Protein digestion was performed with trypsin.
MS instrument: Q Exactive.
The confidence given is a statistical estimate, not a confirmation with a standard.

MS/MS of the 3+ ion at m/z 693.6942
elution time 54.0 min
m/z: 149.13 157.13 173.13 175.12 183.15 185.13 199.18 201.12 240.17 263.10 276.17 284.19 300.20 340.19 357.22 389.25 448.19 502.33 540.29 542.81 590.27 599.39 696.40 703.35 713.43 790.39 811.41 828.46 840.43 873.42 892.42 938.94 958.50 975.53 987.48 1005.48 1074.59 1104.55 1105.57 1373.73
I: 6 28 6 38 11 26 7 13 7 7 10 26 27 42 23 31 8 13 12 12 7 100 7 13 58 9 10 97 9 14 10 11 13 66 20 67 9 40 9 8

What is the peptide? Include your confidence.
1) IAAFHYSTNVFDNPLLTR, 99%

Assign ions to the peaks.
y5 599.39, y7 828.46, b9 1005.48, y8 975.53, y6 713.43, b10 1104.55, y1 175.12, y3 389.25, a2 157.13, y5^2+ 300.20, b2 185.13, y6^2+ 357.22, b8-H2O 873.42, y8-NH3 958.50, b6 703.35, y4 502.33, b5 540.29, y2 276.17, b7 790.39, y9 1074.59, int. FHY 448.19, int. FD 263.10, y6-NH3 696.40

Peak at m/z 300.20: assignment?
m/z 300.20 corresponds to y5^2+, i.e. the last 5 residues (PLLTR), charge 2+.

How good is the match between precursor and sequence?
The calculated value is m/z 693.6935, and the resulting error is +1.1 ppm.

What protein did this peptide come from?
DUF4440 domain-containing protein (MXAN_3853, Q1D5N8), residues 151 to 168.

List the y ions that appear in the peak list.
y1, y2, y3, y4, y5, y6, y7, y8 and y9.